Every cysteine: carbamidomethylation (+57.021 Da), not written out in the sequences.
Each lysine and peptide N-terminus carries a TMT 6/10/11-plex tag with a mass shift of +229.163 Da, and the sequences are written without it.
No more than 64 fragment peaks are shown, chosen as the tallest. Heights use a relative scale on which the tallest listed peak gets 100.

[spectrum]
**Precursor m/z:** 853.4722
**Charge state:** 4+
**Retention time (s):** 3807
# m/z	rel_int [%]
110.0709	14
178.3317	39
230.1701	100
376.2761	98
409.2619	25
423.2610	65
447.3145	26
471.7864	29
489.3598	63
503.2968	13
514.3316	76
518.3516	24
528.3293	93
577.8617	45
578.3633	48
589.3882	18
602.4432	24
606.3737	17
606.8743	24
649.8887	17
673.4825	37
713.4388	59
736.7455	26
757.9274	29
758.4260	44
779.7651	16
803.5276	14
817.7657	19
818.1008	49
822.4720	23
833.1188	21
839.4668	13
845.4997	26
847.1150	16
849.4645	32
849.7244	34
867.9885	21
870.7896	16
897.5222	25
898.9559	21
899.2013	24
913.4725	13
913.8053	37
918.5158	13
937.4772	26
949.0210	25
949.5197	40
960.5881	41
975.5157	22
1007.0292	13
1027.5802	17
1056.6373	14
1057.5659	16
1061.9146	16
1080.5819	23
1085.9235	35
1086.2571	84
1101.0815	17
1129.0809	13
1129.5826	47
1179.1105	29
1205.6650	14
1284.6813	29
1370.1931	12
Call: EKEPIVGSTDYGKDEDSAEALLK [99%]
Theoretical neutral mass: 3409.8640 Da
Mass error: -1.3 ppm
Bond coverage: 13 of 22
Residues whose order the peaks leave open: E1-E3, T9-D10, G12-D16, S17-E19
Matched peaks: 376.28 y(1); 489.36 y(2); 602.44 y(3); 673.48 y(4); 960.59 y(7); 949.02 y(13)++; 1129.08 y(17)++; 423.26 b(3)++; 471.79 b(4)++; 528.33 b(5)++; 577.86 b(6)++; 606.37 b(7)++; 649.89 b(8)++; 757.93 b(10)++; 839.47 b(11)++; 817.77 b(16)+++; 913.47 b(19)+++; 230.17 tag ion; 578.36 b(6)++ M+1; 606.87 b(7)++ M+1; 758.43 b(10)++ M+1; 818.10 b(16)+++ M+1; 913.81 b(19)+++ M+1; 949.52 y(13)++ M+1

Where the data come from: Sample from Homo sapiens. Proteins extracted in 8 M urea, reduced, alkylated, trypsin digested 14 h, TMT sixplex labelled, pooled, desalted, HPLC fractionated; nano-LC-MS/MS on Orbitrap Fusion Lumos in data-dependent acquisition. Enzymatic digestion was performed using trypsin. The instrument was Orbitrap Fusion Lumos, and the fragmentation method was HCD.